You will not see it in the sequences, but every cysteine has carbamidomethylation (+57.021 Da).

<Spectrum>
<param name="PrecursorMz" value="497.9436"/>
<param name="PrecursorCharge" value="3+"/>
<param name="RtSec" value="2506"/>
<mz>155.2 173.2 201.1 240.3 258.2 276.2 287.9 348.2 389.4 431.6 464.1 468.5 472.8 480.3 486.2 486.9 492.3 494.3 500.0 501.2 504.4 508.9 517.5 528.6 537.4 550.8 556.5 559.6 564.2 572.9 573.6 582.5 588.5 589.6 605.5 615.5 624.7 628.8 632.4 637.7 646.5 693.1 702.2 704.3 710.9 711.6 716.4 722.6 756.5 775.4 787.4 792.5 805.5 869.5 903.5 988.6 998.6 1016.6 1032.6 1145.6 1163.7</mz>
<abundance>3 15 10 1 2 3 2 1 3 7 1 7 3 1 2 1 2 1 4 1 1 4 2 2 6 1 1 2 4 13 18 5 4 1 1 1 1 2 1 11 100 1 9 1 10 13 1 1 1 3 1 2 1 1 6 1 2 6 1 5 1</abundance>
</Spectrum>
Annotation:
  173.2 a2
  201.1 b2
  258.2 y2-H2O
  276.2 y2
  389.4 y3
  431.6 y11+++
  472.8 y8++
  537.4 y9++
  572.9 y10++
  588.5 y5
  589.6 y5 iso1
  637.7 y11-H2O++
  646.5 y11++
  702.2 y12-H2O++
  710.9 y12++
Ranked matches:
1. AEFAERTVAKLEK (confidence 0.99)
Modified residues: none
Chemical formula: C66H110N18O21
Monoisotopic mass: 1490.8093 Da
Explained intensity: 61%
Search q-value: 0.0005
From protein: Tropomyosin alpha-4 chain isoform X2 (TPM4, A0A6J0SJV9)
Residues: 239-251
Protein's organism: Pogona vitticeps
Neutral mass: 1490.809 Da
Order taken from the database: R6-V8, A9-K10, E12-K13

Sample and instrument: The sample under study is from Pogona vitticeps. The digestion used trypsin. Instrument of acquisition: Orbitrap Fusion Lumos. The fragment scans are low resolution (about ±0.5 m/z).